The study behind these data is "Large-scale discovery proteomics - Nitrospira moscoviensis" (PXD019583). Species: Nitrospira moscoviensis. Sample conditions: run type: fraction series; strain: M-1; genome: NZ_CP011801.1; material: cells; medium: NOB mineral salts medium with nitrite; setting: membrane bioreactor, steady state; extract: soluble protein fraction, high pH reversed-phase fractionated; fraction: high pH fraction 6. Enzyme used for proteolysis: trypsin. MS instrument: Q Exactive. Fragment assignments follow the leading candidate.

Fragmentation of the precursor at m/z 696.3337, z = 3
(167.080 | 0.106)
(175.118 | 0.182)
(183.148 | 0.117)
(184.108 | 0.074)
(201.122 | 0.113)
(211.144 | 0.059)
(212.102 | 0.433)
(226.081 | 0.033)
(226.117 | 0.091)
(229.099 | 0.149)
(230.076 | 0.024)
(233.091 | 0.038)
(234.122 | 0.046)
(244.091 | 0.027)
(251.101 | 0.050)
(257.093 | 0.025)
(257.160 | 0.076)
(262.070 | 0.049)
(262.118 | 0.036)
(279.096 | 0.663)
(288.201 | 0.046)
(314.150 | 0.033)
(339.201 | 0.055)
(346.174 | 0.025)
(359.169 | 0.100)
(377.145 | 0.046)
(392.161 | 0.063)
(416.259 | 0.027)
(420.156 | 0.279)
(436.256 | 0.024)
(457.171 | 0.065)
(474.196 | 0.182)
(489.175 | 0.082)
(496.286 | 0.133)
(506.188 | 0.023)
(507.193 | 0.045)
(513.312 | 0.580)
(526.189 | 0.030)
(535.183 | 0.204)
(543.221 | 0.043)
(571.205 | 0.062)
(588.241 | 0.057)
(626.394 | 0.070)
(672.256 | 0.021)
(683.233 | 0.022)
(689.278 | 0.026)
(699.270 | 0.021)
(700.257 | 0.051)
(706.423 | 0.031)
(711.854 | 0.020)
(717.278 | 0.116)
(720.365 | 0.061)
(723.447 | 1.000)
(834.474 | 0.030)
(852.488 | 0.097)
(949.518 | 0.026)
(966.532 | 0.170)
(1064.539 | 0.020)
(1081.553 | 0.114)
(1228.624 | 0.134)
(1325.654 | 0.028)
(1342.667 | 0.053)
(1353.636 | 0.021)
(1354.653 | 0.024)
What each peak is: y1 +R 175.118; y2 +I 288.201; y3 +Q 416.259; y4 +P 513.312; y4^2+ 257.160; y5 +L 626.394; y6 +P 723.447; y7 +E 852.488; y8 +N 966.532; y9 +D 1081.553; y10 +F 1228.624; y11 +N 1342.667; y12^2+ +P 720.365; b2 +C[+39.9949]L 257.093; b3 +Y 420.156; b4 +D 535.183; y4-NH3 496.286; y6-NH3 706.423; y7-H2O 834.474; y9-NH3 1064.539; y12-NH3^2+ 711.854; a2 229.099; a3 392.161; int IP-CO 183.148; int PN-CO 184.108; int IP 211.144; int PN 212.102; int NE-H2O 226.081; int PQ 226.117; int DN 230.076; int NF-CO 234.122; int NE 244.091; int YD-CO 251.101; int NF 262.118; int YD 279.096; int LPQ 339.201; int PNF 359.169; int NFD 377.145; int PLPQ 436.256; int PNFD 474.196; int FDNE 506.188; int PNFDN 588.241; int PNFDNE 717.278
Candidate: C[+39.9949]LYDIPNFDNEPLPQIR, probability 75%